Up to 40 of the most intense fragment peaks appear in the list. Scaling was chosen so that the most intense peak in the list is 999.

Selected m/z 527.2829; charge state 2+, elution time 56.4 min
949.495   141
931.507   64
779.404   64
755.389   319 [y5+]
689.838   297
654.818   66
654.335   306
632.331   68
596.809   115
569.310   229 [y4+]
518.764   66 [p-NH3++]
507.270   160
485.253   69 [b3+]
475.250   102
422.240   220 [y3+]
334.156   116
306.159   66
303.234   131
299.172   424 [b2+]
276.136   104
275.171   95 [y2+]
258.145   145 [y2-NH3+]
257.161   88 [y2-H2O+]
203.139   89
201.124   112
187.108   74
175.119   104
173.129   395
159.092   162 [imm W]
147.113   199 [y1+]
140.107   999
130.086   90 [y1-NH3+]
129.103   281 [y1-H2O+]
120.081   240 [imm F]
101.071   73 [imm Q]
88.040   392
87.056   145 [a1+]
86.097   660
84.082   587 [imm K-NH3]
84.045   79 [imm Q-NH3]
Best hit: NK(+56.03)WFFQK (very likely)
Mods: propionylation on K2 | Chemical formula: C53H72N12O11 | Theoretical neutral mass: 1052.5444 Da | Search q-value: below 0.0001 | From protein: Large ribosomal subunit protein eL27 (RPL27, P61353) | Protein's organism: Homo sapiens | Order not shown by the fragments: N1-K2

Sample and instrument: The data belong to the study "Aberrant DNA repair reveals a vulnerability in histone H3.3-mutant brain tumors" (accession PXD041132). Sample from Homo sapiens. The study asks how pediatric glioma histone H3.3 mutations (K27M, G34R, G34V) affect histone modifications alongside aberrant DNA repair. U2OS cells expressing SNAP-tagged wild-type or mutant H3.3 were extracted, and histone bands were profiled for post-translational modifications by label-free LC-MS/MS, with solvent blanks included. enzyme=trypsin. Recorded with HCD fragmentation (instrument: Q Exactive HF).